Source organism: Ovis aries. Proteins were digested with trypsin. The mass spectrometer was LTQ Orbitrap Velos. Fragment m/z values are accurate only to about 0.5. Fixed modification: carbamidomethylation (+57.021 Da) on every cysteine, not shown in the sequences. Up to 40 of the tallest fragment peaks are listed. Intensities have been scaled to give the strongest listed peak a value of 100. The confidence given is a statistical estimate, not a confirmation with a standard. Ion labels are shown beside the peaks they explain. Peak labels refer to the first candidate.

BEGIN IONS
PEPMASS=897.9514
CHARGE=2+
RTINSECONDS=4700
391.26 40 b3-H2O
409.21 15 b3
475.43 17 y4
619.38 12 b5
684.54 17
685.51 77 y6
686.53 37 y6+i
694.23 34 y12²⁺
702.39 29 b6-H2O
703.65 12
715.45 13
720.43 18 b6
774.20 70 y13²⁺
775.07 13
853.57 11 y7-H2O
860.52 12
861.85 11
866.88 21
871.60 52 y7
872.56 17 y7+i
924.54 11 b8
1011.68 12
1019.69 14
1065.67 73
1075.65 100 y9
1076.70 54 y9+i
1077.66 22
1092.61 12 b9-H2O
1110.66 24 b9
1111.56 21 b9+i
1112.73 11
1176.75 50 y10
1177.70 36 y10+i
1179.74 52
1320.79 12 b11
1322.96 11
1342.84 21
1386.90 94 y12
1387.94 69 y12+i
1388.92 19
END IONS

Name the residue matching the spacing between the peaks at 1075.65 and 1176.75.
Difference 101.10, in line with threonine (T) (residue mass 101.05).

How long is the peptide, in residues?
15 amino acid residues.

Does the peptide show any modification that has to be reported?
Yes, it bears oxidation on M8.

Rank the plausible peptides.
FTCPLTGM[Oxidation]WPINTLK (confidence 99%)

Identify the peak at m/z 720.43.
m/z 720.43 corresponds to b6, i.e. the first 6 residues (FTCPLT), charge 1+.

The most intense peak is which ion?
The peak at m/z 1075.65 is the ion y9, which here means the last 9 residues (GMWPINTLK), charge 1+.

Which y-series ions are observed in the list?
y4, y6, y7, y9, y10, y12 and y13.